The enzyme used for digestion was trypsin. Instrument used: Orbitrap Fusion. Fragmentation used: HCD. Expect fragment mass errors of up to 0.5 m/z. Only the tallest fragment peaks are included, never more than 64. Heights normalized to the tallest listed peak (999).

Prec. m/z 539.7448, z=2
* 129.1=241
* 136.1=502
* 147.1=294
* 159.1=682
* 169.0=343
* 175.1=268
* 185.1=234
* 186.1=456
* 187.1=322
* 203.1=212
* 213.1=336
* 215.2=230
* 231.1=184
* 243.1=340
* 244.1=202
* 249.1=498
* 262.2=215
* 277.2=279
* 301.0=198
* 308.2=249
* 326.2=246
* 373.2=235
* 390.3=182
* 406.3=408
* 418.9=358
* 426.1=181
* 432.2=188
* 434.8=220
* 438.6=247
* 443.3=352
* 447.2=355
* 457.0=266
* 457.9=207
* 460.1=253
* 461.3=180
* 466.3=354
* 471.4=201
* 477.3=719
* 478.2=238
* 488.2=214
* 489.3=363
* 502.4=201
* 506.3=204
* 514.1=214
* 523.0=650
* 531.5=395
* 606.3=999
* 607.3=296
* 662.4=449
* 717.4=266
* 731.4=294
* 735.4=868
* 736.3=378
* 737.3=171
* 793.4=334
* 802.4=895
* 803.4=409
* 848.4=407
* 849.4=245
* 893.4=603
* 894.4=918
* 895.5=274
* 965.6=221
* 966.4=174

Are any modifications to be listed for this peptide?
Yes, the peptide is modified: carbamidomethylation on C7.

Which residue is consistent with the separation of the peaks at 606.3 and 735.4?
Gap: 129.1 | Match: glutamate (E) | Residue mass: 129.0

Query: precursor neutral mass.
1077.475 Da = 2 × (m/z − 1.00728).

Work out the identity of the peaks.
175.1  y1+
406.3  y3+
477.3  y4+
606.3  y5+
735.4  y6+
848.4  y7+
231.1  b2+
717.4  y6-H2O+
213.1  b2-H2O+
326.2  b3-H2O+
203.1  a2+
478.2  y4+ iso1
607.3  y5+ iso1
736.3  y6+ iso1
849.4  y7+ iso1

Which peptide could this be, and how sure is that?
1) ETLEEAC[Carbamidomethyl]AR - 0.99

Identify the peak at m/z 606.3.
That peak, m/z 606.3, is y5+: the last 5 residues (EACAR), charge 1+.

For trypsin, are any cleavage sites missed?
None present.

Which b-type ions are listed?
b2.